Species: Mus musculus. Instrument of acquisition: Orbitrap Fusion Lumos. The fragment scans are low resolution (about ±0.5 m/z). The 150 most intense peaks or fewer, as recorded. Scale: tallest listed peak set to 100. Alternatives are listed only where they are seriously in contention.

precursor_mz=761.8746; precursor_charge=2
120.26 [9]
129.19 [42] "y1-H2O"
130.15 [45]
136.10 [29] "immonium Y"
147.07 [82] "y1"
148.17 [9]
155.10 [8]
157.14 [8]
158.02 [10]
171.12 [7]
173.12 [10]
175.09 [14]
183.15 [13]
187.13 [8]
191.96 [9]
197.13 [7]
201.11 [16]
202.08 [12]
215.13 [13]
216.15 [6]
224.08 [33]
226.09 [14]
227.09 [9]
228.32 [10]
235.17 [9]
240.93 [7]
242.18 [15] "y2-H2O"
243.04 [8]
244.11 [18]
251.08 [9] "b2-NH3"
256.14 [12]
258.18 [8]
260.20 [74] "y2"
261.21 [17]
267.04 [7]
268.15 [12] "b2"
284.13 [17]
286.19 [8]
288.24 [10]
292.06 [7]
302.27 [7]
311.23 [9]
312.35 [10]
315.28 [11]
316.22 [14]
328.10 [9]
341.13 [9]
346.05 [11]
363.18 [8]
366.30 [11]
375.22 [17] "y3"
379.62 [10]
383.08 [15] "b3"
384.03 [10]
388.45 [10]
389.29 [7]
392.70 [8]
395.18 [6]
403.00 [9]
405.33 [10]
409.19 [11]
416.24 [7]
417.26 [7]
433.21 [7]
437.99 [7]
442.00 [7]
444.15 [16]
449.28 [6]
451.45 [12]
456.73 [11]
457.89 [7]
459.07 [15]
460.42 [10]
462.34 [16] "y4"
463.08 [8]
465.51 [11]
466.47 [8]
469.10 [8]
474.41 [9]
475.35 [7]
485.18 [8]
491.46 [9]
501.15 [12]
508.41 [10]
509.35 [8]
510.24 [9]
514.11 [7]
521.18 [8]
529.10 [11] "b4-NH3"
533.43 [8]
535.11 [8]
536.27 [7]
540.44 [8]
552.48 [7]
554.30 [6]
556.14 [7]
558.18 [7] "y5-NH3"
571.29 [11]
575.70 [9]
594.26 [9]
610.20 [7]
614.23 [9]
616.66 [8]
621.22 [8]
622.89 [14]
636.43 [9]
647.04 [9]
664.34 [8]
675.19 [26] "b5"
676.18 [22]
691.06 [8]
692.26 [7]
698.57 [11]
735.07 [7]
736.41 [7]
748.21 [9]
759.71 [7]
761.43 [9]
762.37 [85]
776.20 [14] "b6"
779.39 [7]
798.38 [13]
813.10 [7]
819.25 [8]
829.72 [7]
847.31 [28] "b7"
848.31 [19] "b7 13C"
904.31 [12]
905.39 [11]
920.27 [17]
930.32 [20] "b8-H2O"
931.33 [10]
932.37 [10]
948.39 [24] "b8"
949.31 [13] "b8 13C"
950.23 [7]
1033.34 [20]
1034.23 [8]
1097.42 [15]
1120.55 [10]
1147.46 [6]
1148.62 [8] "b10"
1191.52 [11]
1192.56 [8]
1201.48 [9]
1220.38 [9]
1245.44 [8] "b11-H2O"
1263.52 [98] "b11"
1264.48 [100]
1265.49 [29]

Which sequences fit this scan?
  [Ammonia-loss]-QRDYETATLSDIK | 0.99

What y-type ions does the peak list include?
y1, y2, y3 and y4.

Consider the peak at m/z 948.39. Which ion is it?
The annotation at m/z 948.39 is b8, which stands for the first 8 residues (QRDYETAT), charge 1+.

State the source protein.
Alpha-actinin-4 (Actn4, P57780), residues 439 to 451.